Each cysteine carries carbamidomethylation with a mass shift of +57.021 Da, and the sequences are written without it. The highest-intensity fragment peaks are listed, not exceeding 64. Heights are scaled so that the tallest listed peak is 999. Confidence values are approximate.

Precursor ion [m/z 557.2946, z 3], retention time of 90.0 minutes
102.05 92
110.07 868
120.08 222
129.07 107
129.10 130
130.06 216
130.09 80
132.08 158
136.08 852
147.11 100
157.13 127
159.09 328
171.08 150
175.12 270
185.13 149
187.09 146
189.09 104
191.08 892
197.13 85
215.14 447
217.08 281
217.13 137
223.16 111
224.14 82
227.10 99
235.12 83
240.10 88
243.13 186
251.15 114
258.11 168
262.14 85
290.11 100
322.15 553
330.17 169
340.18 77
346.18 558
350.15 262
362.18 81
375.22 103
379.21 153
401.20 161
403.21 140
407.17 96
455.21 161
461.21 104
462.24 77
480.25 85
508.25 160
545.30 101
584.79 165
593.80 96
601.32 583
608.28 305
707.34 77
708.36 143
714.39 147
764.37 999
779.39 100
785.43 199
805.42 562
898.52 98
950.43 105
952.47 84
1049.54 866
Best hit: IEQLHPFPYEQLR
ID confidence: secure, 99%
Modified residues: none; Theoretical neutral mass: 1668.8624 Da; Precursor neutral mass: 1668.862 Da; Stretches of unproven order: I1-E2, Q3-L4, E10-L12
Labelled peaks:
mz,ion
175.12,y1
545.30,y4
708.36,y5
805.42,y6
403.21,y6++
952.47,y7
1049.54,y8
593.80,y9++
243.13,b2
584.79,y9-H2O++
215.14,a2
379.21,QLH internal
508.25,EQLH internal
102.05,immonium E
110.07,immonium H
120.08,immonium F
136.08,immonium Y

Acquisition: The sample was taken from Saccharomycopsis capsularis. The enzyme used for digestion was trypsin. Instrument: Q Exactive; fragmentation: HCD.